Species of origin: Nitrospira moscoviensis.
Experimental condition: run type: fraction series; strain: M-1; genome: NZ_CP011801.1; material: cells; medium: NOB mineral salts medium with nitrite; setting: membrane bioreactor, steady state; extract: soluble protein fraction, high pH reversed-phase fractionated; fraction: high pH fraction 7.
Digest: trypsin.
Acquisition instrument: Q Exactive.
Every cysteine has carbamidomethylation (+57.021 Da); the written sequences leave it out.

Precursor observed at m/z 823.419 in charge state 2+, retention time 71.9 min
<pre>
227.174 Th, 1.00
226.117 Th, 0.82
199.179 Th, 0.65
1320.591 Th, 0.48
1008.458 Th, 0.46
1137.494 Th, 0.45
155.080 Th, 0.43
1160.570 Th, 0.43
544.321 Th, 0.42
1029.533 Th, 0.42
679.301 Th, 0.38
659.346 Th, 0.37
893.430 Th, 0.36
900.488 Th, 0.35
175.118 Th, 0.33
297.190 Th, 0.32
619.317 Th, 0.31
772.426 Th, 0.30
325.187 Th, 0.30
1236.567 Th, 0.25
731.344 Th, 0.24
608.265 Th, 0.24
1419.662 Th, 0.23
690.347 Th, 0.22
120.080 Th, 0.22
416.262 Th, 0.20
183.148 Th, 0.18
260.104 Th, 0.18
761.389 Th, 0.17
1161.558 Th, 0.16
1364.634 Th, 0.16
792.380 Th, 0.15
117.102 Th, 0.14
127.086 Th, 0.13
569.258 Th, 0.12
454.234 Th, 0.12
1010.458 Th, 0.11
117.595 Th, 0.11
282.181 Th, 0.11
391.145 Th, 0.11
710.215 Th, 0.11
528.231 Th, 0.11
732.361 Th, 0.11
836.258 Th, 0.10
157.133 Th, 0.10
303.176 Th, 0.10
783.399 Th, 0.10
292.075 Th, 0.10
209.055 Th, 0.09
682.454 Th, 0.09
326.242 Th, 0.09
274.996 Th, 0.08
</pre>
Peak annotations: y1 (175.118) | a2 (199.179) | b2 (227.174) | int VC (260.104) | int CM (292.075) | y2 (303.176) | b3 (326.242) | int VCM (391.145) | y3 (416.262) | y4 (544.321) | y5 (659.346) | y6 (772.426) | y7 (900.488) | y8 (1029.533) | y9 (1160.570) | y10 (1320.591) | y11 (1419.662)
Peptide: ILVCMEQIDQLQR
Match probability: 0.99
Calculated monoisotopic mass: 1644.8327 Da
Backbone bonds with an ion: 11 of 12
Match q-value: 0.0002
Observed mass: 1644.823 Da
Order not fixed by the main ion series: none
Likely co-fragmented peptide: IAPGAVEDTLAACMAR, charge 2, m/z 823.40; its peaks: b3 (282.181) | y5 (608.265) | y6 (679.301) | y7 (792.380) | y8 (893.430) | y9 (1008.458) | y10 (1137.494) | y11 (1236.567)